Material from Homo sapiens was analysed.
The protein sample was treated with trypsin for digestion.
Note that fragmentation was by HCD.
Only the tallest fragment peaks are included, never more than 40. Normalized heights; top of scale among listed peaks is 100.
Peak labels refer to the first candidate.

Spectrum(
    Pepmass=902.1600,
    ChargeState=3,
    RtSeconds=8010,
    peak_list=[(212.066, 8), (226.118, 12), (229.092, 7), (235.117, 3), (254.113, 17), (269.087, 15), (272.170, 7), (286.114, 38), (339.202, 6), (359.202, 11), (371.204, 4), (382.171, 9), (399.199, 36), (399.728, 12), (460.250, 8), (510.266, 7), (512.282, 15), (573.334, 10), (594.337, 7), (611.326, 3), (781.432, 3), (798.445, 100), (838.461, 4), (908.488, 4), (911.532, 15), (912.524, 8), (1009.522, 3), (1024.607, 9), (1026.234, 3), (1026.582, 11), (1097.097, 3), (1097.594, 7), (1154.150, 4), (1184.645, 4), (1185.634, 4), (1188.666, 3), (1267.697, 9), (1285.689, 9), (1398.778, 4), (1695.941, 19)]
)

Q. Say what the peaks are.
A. 272.170 = y2+ +PR, 359.202 = y3+ +S, 460.250 = y4+ +T, 573.334 = y5+ +L, 798.445 = y7+ +PQ, 399.728 = y7++, 911.532 = y8+ +L, 1024.607 = y9+ +L, 1184.645 = y10+ +C[Carbamidomethyl], 1285.689 = y11+ +T, 1398.778 = y12+ +L, 1695.941 = y15+ +PSI, 1097.097 = y19++, 229.092 = b2+ +[Carbamyl]-QG, 286.114 = b3+ +G, 399.199 = b4+ +L, 512.282 = b5+ +L, 1009.522 = b9+, 1267.697 = y11-H2O+, 908.488 = y16-NH3++, 212.066 = b2-NH3+, 269.087 = b3-NH3+, 382.171 = b4-NH3+, 371.204 = a4+, 226.118 = PQ internal, 235.117 = HP internal, 339.202 = LPQ internal, 1097.594 = y19++ M+1

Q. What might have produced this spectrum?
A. {"[Carbamyl]-QGGLLVNFHPSILTC[Carbamidomethyl]LLPQLTSPR": 0.99}

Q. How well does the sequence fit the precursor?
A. Theoretical m/z 902.1583; mass error +1.9 ppm.